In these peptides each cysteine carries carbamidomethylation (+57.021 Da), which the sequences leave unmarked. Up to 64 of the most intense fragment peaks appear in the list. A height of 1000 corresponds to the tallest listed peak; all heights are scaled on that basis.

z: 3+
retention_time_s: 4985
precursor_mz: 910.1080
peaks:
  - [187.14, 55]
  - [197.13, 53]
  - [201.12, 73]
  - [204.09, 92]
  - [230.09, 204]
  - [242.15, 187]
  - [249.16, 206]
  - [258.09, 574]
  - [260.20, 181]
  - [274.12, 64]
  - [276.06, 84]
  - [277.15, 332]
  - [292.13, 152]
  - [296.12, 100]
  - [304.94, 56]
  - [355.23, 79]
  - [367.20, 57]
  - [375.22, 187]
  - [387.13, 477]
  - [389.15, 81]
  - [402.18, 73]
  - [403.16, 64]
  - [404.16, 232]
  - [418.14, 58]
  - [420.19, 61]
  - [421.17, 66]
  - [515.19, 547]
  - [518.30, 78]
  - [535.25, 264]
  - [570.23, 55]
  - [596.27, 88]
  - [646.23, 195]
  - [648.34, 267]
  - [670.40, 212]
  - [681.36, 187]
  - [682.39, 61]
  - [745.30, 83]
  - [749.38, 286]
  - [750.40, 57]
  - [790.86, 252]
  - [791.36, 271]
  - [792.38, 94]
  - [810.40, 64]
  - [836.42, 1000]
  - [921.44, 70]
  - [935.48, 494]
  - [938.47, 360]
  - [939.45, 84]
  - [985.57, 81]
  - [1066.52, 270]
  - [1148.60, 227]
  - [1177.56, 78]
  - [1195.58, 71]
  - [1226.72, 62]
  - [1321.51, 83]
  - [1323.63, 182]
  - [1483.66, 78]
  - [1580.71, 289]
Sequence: YLLQYQEPIPCEQMVSTLCDLK
Confidence: 99%
Formula: C120H190N28O38S3; Share of listed intensity explained: 78%; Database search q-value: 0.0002; Protein: Proteasome subunit alpha type (DPMN_111490, A0A9D4KEQ4); Species: Dreissena polymorpha; Measured neutral mass: 2727.302 Da; Order taken from the database: Y1-L2, L3-Y5, Q6-I9, E12-Q13, L21-K22
Peak identities: 230.09 [internal PC-CO], 242.15 [internal LQ], 249.16 [a_2], 258.09 [internal PC], 260.20 [y_2], 276.06 [internal CD], 277.15 [b_2], 292.13 [internal QY], 355.23 [internal LLQ], 375.22 [y_3], 387.13 [internal PCE], 389.15 [internal EQM], 403.16 [internal YQE-H2O], 418.14 [internal CEQ], 420.19 [internal QYQ], 421.17 [internal YQE], 515.19 [internal PCEQ], 535.25 [y_4], 646.23 [internal PCEQM], 648.34 [y_5], 681.36 [b_5], 745.30 [internal PCEQMV], 749.38 [y_6], 790.86 [y_13^2+], 791.36 [y_13^2+ 13C], 792.38 [b_6-NH3], 836.42 [y_7], 935.48 [y_8], 1066.52 [y_9], 1148.60 [b_9], 1177.56 [y_10-NH3], 1323.63 [y_11], 1483.66 [y_12], 1580.71 [y_13]

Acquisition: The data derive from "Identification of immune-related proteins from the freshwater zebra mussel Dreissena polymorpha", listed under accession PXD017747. Species sampled: Dreissena polymorpha. Protease used: trypsin. Run on Q Exactive HF.